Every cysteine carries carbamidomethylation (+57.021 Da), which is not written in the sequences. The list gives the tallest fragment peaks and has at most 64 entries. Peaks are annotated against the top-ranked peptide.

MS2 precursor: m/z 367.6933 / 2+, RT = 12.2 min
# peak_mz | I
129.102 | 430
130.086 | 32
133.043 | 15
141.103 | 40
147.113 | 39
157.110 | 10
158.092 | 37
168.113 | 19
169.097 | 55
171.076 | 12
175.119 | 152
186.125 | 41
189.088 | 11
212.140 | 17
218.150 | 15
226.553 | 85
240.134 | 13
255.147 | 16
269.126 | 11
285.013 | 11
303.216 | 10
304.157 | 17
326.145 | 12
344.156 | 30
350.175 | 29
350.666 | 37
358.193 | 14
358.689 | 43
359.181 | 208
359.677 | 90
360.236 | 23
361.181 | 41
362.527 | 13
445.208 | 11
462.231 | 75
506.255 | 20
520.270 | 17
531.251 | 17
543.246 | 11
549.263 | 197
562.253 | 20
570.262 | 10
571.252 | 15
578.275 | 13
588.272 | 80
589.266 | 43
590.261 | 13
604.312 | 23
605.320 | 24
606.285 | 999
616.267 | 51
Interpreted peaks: 157.110 y1-H2O | 158.092 y1-NH3 | 168.113 b2-H2O | 169.097 b2-NH3 | 171.076 int ST-H2O | 175.119 y1 | 186.125 b2 | 189.088 int ST | 255.147 b3-H2O | 344.156 y3-NH3 | 358.689 prec-H2O++ | 359.181 prec-NH3++ | 361.181 y3 | 445.208 y4-NH3 | 462.231 y4 | 531.251 y5-H2O | 543.246 b6-NH3 | 549.263 y5 | 588.272 y6-H2O | 606.285 y6
Match: KGSTGER
Certainty: 0.99
Modified residues: none
Molecular formula: C28H51N11O12
Intensity explained: 63%
Bond coverage: 5 of 6
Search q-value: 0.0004
Protein: Periplasmic component of amino acid ABC-type transporter/signal transduction system (Ferpe_0222, H9UA30)
Protein positions: 134-140
Protein's organism: Fervidobacterium pennivorans
Measured neutral mass: 733.372 Da
Residues the ladder does not order: G5-E6

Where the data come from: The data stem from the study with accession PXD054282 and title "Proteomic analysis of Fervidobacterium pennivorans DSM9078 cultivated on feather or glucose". Material from Fervidobacterium pennivorans DSM 9078 was analysed. Recorded for this sample: strain: DSM 9078; genome: CP003260. Proteolysis was carried out with trypsin. Measurements were performed with Orbitrap Exploris 480 as the instrument.